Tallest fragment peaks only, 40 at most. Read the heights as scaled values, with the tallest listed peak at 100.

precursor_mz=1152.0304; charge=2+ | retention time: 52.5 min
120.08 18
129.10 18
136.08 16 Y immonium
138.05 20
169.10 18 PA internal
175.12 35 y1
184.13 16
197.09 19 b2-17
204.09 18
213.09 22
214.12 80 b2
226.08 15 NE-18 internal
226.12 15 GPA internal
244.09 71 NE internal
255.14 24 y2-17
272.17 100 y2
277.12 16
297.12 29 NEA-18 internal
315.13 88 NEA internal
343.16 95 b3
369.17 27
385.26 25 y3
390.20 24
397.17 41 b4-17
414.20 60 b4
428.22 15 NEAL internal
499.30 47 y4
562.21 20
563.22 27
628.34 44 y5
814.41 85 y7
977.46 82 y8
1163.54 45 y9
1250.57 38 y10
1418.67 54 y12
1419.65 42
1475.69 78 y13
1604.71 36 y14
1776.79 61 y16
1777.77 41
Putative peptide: VNEALGDEGPASWYGEENLPR
Chance of being right: 99%
Modifications: none | Molecular formula: C100H147N27O36 | Precursor mass error: -1.7 ppm | Protein: FAD-linked oxidoreductase fmqD (fmqD, Q4WLW6) | Residues: 453-473 | Residues whose order the peaks leave open: V1-N2, G6-D7, P10-A11, G15-E16

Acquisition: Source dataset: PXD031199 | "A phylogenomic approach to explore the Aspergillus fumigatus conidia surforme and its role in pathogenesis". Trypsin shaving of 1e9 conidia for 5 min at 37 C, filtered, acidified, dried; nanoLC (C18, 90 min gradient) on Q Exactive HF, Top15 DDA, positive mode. Cleavage enzyme: trypsin. MS/MS acquired on Q Exactive HF.